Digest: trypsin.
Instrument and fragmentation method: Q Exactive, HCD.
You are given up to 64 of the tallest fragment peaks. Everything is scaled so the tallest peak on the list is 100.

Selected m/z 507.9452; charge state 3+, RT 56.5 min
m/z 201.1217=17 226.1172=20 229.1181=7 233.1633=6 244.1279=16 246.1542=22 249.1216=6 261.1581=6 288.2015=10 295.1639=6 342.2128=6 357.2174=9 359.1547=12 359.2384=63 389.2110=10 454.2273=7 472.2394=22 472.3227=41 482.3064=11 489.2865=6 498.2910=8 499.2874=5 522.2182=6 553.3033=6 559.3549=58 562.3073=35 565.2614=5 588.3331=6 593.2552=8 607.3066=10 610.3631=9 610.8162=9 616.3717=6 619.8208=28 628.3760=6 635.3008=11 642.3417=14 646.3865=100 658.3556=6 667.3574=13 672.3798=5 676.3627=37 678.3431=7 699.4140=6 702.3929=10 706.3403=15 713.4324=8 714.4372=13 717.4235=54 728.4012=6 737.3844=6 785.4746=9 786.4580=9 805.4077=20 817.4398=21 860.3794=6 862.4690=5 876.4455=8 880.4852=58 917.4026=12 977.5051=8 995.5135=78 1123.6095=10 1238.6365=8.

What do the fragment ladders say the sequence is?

The neutral mass calculated from the precursor m/z 507.9452 and charge 3+ is 1520.814 Da.

In the y series, reading runs from the C-terminus and begins at water plus a proton (19.018):
y2 246.1542: +227.1364 = a gap that fits A + R, or L/I + N, or Q + V (order open)
y3 359.2384: +113.0842 = L/I
y4 472.3227: +113.0843 = L/I
y5 559.3549: +87.0322 = S
y6 646.3865: +87.0316 = S
y7 717.4235: +71.0370 = A
y8 880.4852: +163.0617 = Y
y9 995.5135: +115.0283 = D
y10 1123.6095: +128.0960 = K
y11 1238.6365: +115.0270 = D
How far from the last y ion to MH+? 283.18 = an unassigned stretch

b ladder, read from the N-terminal end, beginning with a proton (1.007):
b 642.3417: +641.3344 = an unassigned stretch
b 805.4077: +163.0660 = Y
b 876.4455: +71.0378 = A

Partial sequence: [283.18 Da]DKDYASSLL[227.1364 Da]. I and L are not distinguished.

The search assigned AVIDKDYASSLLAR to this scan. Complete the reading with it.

- AVI: calculated 283.190, observed 283.18
- AR: calculated 227.138, observed 227.1364
The whole peptide comes to 1520.820 Da, against 1520.814 measured.

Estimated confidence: 99%
Peak labels: int SL 201.12, int ID 229.12, int DK 244.13, y(2) 246.15, y(3)-NH3 342.21, int DKD 359.15, y(3) 359.24, int IDKD 472.24, y(4) 472.32, int DKDY 522.22, y(10)-H2O 2+ 553.30, y(5) 559.35, y(10) 2+ 562.31, y(11)-H2O 2+ 610.82, y(11) 2+ 619.82, y(6)-H2O 628.38, b(6) 642.34, y(6) 646.39, y(12)-H2O 2+ 667.36, y(12) 2+ 676.36, y(7)-H2O 699.41, y(7) 717.42, b(7) 805.41, y(8)-H2O 862.47, b(8) 876.45, y(8) 880.49, y(9)-H2O 977.51, y(9) 995.51, y(10) 1123.61, y(11) 1238.64